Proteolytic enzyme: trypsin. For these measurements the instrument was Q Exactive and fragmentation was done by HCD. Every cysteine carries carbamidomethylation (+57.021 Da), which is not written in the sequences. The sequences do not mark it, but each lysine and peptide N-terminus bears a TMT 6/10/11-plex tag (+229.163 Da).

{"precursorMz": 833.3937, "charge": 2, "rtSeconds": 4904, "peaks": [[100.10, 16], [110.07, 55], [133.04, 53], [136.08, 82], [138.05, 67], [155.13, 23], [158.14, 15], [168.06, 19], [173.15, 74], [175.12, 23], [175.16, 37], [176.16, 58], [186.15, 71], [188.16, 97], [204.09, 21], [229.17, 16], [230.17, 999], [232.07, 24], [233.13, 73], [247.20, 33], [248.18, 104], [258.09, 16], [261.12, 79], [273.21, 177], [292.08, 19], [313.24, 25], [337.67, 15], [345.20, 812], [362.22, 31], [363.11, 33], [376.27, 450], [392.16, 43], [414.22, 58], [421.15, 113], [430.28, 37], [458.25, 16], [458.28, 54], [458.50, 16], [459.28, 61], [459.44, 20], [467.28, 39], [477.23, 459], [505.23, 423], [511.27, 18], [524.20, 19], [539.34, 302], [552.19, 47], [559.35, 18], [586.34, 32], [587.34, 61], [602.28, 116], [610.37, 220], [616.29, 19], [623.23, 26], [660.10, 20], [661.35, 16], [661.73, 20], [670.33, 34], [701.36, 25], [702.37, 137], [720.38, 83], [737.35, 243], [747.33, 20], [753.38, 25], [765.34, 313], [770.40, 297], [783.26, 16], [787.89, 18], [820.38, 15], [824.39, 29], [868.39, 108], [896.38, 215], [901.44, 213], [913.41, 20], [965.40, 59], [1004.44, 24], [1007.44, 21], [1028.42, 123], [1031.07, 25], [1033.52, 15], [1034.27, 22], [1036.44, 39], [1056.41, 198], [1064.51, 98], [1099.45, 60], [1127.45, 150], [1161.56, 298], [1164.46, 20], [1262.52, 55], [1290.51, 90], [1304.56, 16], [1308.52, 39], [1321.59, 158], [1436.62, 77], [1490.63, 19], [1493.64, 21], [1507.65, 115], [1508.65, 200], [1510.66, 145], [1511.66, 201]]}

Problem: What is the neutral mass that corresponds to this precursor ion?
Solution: Applying (m/z − 1.00728) × 2 yields 1664.773 Da.

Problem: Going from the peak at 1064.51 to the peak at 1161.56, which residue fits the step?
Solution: The two peaks differ by 97.05; this matches proline (P), residue mass 97.05.

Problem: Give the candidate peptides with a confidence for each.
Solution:
1) DCPYMCAYK (firm)

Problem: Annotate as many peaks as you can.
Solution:
| m/z | ion |
|---|---|
| 376.27 | y1 |
| 539.34 | y2 |
| 610.37 | y3 |
| 770.40 | y4 |
| 901.44 | y5 |
| 1064.51 | y6 |
| 1161.56 | y7 |
| 1321.59 | y8 |
| 345.20 | b1 |
| 505.23 | b2 |
| 602.28 | b3 |
| 765.34 | b4 |
| 896.38 | b5 |
| 1056.41 | b6 |
| 1127.45 | b7 |
| 1290.51 | b8 |
| 753.38 | y4-NH3 |
| 1304.56 | y8-NH3 |
| 747.33 | b4-H2O |
| 477.23 | a2 |
| 737.35 | a4 |
| 868.39 | a5 |
| 1028.42 | a6 |
| 1099.45 | a7 |
| 1262.52 | a8 |
| 824.39 | precursor-H2O^2+ |
| 232.07 | int CA |
| 233.13 | int PY-CO |
| 258.09 | int CP |
| 261.12 | int PY |
| 292.08 | int MC |
| 363.11 | int MCA |
| 392.16 | int PYM |
| 421.15 | int CPY |
| 552.19 | int CPYM |
| 623.23 | int PYMCA |
| 133.04 | Imm-C(cam) |
| 136.08 | Imm-Y |
| 230.17 | tag ion |

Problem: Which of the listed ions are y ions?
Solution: y1, y2, y3, y4, y5, y6, y7 and y8.